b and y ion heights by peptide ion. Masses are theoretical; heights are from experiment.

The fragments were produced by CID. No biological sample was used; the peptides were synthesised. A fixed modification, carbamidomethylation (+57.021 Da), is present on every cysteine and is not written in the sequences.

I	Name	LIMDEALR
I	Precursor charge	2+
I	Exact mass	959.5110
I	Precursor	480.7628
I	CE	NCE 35
ProductMz;RA;ion
175.119;25;y1
227.175;35;b2
288.203;15;y2
302.158;2;y5^2+
358.216;3;b3
359.240;15;y3
367.679;38;y6^2+
424.221;16;y7^2+
473.243;34;b4
488.283;3;y4
602.285;9;b5
603.310;21;y5
673.323;9;b6
734.350;100;y6
786.407;8;b7
847.434;5;y7

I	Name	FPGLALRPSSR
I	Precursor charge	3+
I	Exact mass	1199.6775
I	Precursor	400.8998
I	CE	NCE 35
ProductMz;RA;ion
175.095;1;y3^2+
175.119;1;y1
223.622;1;y4^2+
245.128;6;b2
262.151;1;y2
301.672;1;y5^2+
302.150;1;b3
358.214;3;y6^2+
378.232;2;b7^2+
393.733;11;y7^2+
415.234;1;b4
446.236;2;y4
450.275;5;y8^2+
470.274;1;b9^2+
478.785;100;y9^2+
486.271;1;b5
513.790;1;b10^2+
527.312;84;y10^2+
599.355;1;b6
602.337;1;y5
715.421;1;y6
755.456;1;b7
939.541;1;b9

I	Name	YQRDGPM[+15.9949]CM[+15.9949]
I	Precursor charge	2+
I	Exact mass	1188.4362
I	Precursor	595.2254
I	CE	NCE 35
ProductMz;RA;ion
292.129;12;b2
326.084;19;y2
432.687;1;b7^2+
448.230;21;b3
473.119;2;y3
512.702;6;b8^2+
513.694;6;y8^2+
563.257;100;b4
570.172;15;y4
620.279;17;b5
627.194;14;y5
717.331;1;b6
742.220;15;y6
864.367;26;b7
898.322;39;y7
1024.397;11;b8
1026.380;1;y8

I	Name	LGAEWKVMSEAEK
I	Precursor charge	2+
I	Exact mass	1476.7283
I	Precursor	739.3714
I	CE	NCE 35
ProductMz;RA;ion
242.150;8;b3
276.155;4;y2
343.187;9;b6^2+
347.193;21;y3
371.193;18;b4
397.192;8;y7^2+
458.241;8;b8^2+
461.239;1;y8^2+
476.235;14;y4
554.279;21;y9^2+
557.272;31;b5
563.267;55;y5
566.279;5;b10^2+
601.797;8;b11^2+
618.800;26;y10^2+
654.319;49;y11^2+
666.319;17;b12^2+
682.829;41;y12^2+
685.367;36;b6
694.308;97;y6
784.435;47;b7
793.376;100;y7
915.476;31;b8
921.471;78;y8
1002.508;15;b9
1107.550;83;y9
1131.550;23;b10
1202.587;15;b11
1236.593;10;y10
1307.630;2;y11
1331.630;27;b12
1364.651;2;y12

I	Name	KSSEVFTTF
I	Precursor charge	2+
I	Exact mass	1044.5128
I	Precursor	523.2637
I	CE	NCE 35
ProductMz;RA;ion
166.086;24;y1
216.134;2;b2
267.134;35;y2
303.166;1;b3
339.676;1;b6^2+
368.182;19;y3
390.200;1;b7^2+
432.209;42;b4
440.724;20;b8^2+
515.250;100;y4
531.277;35;b5
614.318;5;y5
678.346;34;b6
743.361;1;y6
779.393;34;b7
830.393;1;y7
880.441;69;b8
917.425;1;y8

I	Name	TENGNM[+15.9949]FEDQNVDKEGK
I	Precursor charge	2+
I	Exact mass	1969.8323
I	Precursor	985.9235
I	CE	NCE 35
ProductMz;RA;ion
333.177;10;y3
345.140;3;b3
402.162;2;b4
459.238;1;y8^2+
461.272;45;y4
516.205;4;b5
576.299;37;y5
581.273;3;y10^2+
654.807;3;y11^2+
663.240;6;b6
675.367;17;y6
728.325;8;y12^2+
785.346;12;y13^2+
789.410;27;y7
813.857;33;y14^2+
870.878;100;y15^2+
884.360;11;b15^2+
917.469;90;y8
935.400;4;y16^2+
939.351;13;b8
1032.496;52;y9
1054.378;53;b9
1161.538;24;y10
1182.437;7;b10
1296.480;6;b11
1308.607;35;y11
1395.548;19;b12
1455.642;8;y12
1510.575;31;b13
1569.685;2;y13
1626.706;3;y14
1638.670;6;b14
1740.749;1;y15
1767.713;18;b15
1824.734;1;b16

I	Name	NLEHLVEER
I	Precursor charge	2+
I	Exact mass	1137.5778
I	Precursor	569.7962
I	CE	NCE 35
ProductMz;RA;ion
175.119;11;y1
228.134;21;b2
304.162;61;y2
304.164;61;b5^2+
323.182;1;y5^2+
353.698;1;b6^2+
357.177;21;b3
391.711;27;y6^2+
433.204;33;y3
456.233;25;y7^2+
482.740;1;b8^2+
494.236;25;b4
512.775;20;y8^2+
532.273;56;y4
607.320;29;b5
645.357;57;y5
706.388;22;b6
782.416;100;y6
835.431;55;b7
911.458;66;y7
964.473;13;b8
1024.542;1;y8

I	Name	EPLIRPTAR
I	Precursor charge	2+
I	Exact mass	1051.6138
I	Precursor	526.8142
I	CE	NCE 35
ProductMz;RA;ion
175.119;2;y1
222.632;1;y4^2+
227.103;1;b2
246.156;1;y2
300.682;1;y5^2+
305.190;1;b5^2+
340.187;1;b3
347.204;1;y3
357.224;1;y6^2+
404.240;1;b7^2+
413.767;1;y7^2+
439.758;1;b8^2+
444.257;5;y4
453.271;1;b4
462.293;100;y8^2+
600.358;1;y5
609.372;1;b5
706.425;1;b6
713.442;1;y6
807.472;1;b7
826.526;1;y7
878.509;2;b8
923.578;1;y8

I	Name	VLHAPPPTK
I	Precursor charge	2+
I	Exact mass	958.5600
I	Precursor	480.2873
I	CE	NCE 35
ProductMz;RA;ion
147.113;1;y1
211.132;1;b4^2+
213.160;1;b2
248.160;1;y2
270.163;1;y5^2+
308.184;1;b6^2+
345.213;2;y3
350.219;24;b3
356.711;1;b7^2+
374.211;100;y7^2+
407.235;1;b8^2+
421.256;20;b4
430.753;8;y8^2+
442.266;3;y4
518.309;1;b5
539.319;37;y5
610.356;24;y6
615.361;1;b6
712.414;1;b7
747.415;6;y7
813.462;2;b8
860.499;1;y8

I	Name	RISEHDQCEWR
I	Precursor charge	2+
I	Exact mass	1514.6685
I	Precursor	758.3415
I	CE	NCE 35
ProductMz;RA;ion
270.192;1;b2
312.167;1;b5^2+
357.224;2;b3
361.198;43;y2
369.680;1;b6^2+
486.267;14;b4
490.241;1;y3
513.725;1;b8^2+
515.712;1;y7^2+
578.246;7;b9^2+
580.233;1;y8^2+
623.326;9;b5
623.749;9;y9^2+
650.271;3;y4
671.286;7;b10^2+
680.291;4;y10^2+
738.353;100;b6
778.330;72;y5
866.411;4;b7
893.357;6;y6
1026.442;3;b8
1030.416;17;y7
1155.485;46;b9
1159.458;1;y8
1246.491;4;y9
1341.564;6;b10
1359.575;6;y10

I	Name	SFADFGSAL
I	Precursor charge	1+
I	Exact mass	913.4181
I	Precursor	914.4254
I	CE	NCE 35
ProductMz;RA;ion
290.171;1;y3
306.145;1;b3
347.193;1;y4
421.172;2;b4
494.261;9;y5
568.240;11;b5
609.288;6;y6
625.262;9;b6
680.325;7;y7
712.294;30;b7
783.331;100;b8
827.393;1;y8

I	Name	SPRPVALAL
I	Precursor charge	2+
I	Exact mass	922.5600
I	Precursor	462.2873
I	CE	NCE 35
ProductMz;RA;ion
132.102;1;y1
185.092;4;b2
203.139;20;y2
219.627;1;b4^2+
269.161;1;b5^2+
304.679;1;b6^2+
316.223;4;y3
341.193;2;b3
361.221;23;b7^2+
370.245;1;y7^2+
396.740;100;b8^2+
438.246;1;b4
486.329;1;y5
537.314;4;b5
583.381;2;y6
608.352;14;b6
721.436;55;b7
739.482;1;y7
792.473;32;b8
836.535;1;y8

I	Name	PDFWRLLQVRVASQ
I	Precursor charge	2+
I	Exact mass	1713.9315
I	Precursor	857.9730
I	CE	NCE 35
ProductMz;RA;ion
305.146;1;y3
360.155;1;b3
394.225;1;y7^2+
404.214;1;y4
450.767;1;y8^2+
507.309;1;y9^2+
528.785;1;b8^2+
546.235;1;b4
560.315;2;y5
578.319;1;b9^2+
585.359;1;y10^2+
656.370;2;b10^2+
659.383;2;y6
678.399;2;y11^2+
702.336;2;b5
705.904;1;b11^2+
741.422;1;b12^2+
751.933;100;y12^2+
784.938;6;b13^2+
787.442;3;y7
809.447;1;y13^2+
815.420;1;b6
900.526;3;y8
928.504;2;b7
1013.610;5;y9
1056.562;2;b8
1155.631;1;b9
1169.711;1;y10
1311.732;1;b10
1355.791;1;y11
1410.800;1;b11
1481.838;1;b12
1502.859;1;y12
1568.870;1;b13

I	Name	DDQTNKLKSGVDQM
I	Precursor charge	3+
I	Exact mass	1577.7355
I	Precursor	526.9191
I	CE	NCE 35
ProductMz;RA;ion
150.058;2;y1
231.061;2;b2
278.117;2;y2
351.656;1;b6^2+
359.120;2;b3
382.684;1;y7^2+
393.144;2;y3
408.198;2;b7^2+
439.226;1;y8^2+
460.167;2;b4
492.212;1;y4
503.273;3;y9^2+
515.762;47;b9^2+
544.273;1;b10^2+
549.234;1;y5
560.295;1;y10^2+
574.210;2;b5
593.807;20;b11^2+
610.819;3;y11^2+
636.266;3;y6
651.320;30;b12^2+
674.848;4;y12^2+
702.305;3;b6
715.350;100;b13^2+
732.362;1;y13^2+
764.361;1;y7
815.389;7;b7
877.445;1;y8
943.484;1;b8
1005.540;1;y9
1030.516;1;b9
1087.538;1;b10
1186.606;1;b11
1301.633;1;b12